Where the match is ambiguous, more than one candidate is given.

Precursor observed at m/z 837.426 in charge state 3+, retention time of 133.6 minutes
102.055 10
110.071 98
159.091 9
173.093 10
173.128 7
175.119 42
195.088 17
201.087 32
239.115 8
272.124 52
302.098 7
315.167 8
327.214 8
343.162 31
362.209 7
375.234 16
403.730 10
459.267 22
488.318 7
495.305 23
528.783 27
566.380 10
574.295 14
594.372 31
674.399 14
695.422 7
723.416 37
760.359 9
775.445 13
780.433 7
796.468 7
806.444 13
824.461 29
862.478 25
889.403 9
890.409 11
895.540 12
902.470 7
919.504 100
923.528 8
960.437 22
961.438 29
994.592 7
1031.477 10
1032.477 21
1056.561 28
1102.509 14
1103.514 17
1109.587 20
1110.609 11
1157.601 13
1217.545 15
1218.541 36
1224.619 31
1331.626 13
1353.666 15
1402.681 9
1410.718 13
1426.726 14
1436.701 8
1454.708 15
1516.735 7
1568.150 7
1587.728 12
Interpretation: RVAPAVETVADDETHGSTWISLR (0.99)
Elemental formula: C108H172N32O37
Monoisotopic mass: 2509.2561 Da
Share of listed intensity explained: 63%
Bonds covered: 17 of 22
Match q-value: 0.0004
Taxon: Haloferax volcanii
Measured neutral mass: 2509.256 Da
Order taken from the database: R1-A3, P4-A5, A10-D11, S21-L22
Peaks accounted for: {"immonium E": 102.055, "immonium H": 110.071, "immonium W": 159.091, "y1": 175.119, "int. HG": 195.088, "int. TH": 239.115, "int. ADD": 302.098, "b3": 327.214, "b7^2+": 362.209, "y3": 375.234, "b8-H2O^2+": 403.730, "y4": 488.318, "b5": 495.305, "y9^2+": 528.783, "a6": 566.380, "b6": 594.372, "y5": 674.399, "a7": 695.422, "b7": 723.416, "y6": 775.445, "a8": 796.468, "b8-H2O": 806.444, "b8": 824.461, "y7": 862.478, "a9": 895.540, "y8-NH3": 902.470, "y8": 919.504, "b9": 923.528, "y9": 1056.561, "b21-NH3^2+": 1103.514, "b11": 1109.587, "y10": 1157.601, "b12": 1224.619, "b13": 1353.666, "b14-H2O": 1436.701, "b14": 1454.708, "y14": 1587.728}

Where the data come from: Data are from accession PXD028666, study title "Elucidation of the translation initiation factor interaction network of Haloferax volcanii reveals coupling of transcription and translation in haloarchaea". The sample was taken from Haloferax volcanii. Sample conditions: material: cytoplasmic extract, nickel affinity eluate; extract: His6-tag co-affinity isolation, tryptic digest. Cleaved with trypsin. Instrument: LTQ Orbitrap Velos, HCD.